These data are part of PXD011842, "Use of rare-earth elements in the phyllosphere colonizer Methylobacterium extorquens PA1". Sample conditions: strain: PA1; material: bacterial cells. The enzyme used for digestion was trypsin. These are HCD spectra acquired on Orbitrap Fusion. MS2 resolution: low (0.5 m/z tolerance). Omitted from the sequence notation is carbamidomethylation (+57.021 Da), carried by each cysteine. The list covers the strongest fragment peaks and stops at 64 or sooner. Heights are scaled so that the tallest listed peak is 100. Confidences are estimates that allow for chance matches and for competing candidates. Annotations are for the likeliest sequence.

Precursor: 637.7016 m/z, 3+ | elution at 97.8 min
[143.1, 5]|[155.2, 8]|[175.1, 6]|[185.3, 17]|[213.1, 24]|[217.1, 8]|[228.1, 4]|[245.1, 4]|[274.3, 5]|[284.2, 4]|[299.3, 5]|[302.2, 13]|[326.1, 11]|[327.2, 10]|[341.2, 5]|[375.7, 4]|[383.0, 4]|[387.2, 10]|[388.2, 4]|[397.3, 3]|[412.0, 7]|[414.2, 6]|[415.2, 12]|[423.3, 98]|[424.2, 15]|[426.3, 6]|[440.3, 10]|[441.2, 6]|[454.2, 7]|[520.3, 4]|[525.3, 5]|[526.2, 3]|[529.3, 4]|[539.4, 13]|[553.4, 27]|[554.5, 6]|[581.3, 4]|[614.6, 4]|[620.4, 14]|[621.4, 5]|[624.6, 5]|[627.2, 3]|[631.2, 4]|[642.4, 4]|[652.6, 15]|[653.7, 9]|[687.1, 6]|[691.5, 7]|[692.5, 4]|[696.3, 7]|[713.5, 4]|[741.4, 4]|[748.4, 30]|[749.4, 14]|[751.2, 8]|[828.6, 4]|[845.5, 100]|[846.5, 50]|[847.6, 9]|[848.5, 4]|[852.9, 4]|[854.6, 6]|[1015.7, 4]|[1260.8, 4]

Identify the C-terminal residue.
R, that is, arginine.

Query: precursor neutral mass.
It comes to 1910.083 Da, via (m/z − 1.00728) × 3.

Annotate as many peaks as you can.
175.1 y1, 274.3 y2, 620.4 y5, 691.5 y6, 748.4 y7, 845.5 y8, 423.3 y8(2+), 1015.7 y10, 213.1 b2, 326.1 b3, 553.4 b6, 652.6 b7, 387.2 y3-18, 185.3 a2, 440.3 b9-18(2+) or b9-17(2+), 554.5 b6 13C, 621.4 y5 13C, 653.7 b7 13C, 846.5 y8 13C

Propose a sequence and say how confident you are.
VIIVAGVPFGIPGATNMVR, probability 0.99

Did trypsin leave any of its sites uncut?
No site was missed.

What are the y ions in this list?
y1, y2, y5, y6, y7, y8 and y10.